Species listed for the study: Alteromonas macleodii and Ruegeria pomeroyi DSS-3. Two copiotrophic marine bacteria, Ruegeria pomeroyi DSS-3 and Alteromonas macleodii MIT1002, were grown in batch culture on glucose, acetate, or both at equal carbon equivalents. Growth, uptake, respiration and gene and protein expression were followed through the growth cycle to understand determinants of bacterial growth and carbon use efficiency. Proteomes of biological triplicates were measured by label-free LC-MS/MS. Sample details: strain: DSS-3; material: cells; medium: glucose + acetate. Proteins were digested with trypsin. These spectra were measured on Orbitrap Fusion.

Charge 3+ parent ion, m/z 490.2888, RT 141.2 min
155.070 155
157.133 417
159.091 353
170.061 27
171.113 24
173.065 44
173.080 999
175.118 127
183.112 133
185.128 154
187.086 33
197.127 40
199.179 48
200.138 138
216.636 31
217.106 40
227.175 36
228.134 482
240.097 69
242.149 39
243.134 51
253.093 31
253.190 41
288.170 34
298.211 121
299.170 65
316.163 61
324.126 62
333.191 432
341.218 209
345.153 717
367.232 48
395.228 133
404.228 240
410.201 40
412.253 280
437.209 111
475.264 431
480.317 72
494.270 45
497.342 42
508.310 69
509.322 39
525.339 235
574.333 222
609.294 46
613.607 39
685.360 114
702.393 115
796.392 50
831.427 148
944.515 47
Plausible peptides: {"ALLNLIEQVAAWK": "very strong, 99%"}
Molecular formula: C69H113N17O18 | Explained intensity: 60% | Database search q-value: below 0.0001 | Species: Ruegeria pomeroyi | Precursor neutral mass: 1467.845 Da | Order not fixed by the main ion series: A1-L2, W12-K13
Labelled peaks: a2 at 157.133, immonium W at 159.091, internal VA at 171.113, b2 at 185.128, internal LL-CO at 199.179, internal LN-CO at 200.138, internal LL at 227.175, internal LN at 228.134, internal VAA at 242.149, internal IE at 243.134, b3 at 298.211, internal QVA at 299.170, y2-NH3 at 316.163, y2 at 333.191, internal LLN at 341.218, b4-NH3 at 395.228, y3 at 404.228, b4 at 412.253, y4 at 475.264, a5 at 497.342, b5-NH3 at 508.310, b5 at 525.339, y5 at 574.333, y6-NH3 at 685.360, y6 at 702.393, y7 at 831.427, y8 at 944.515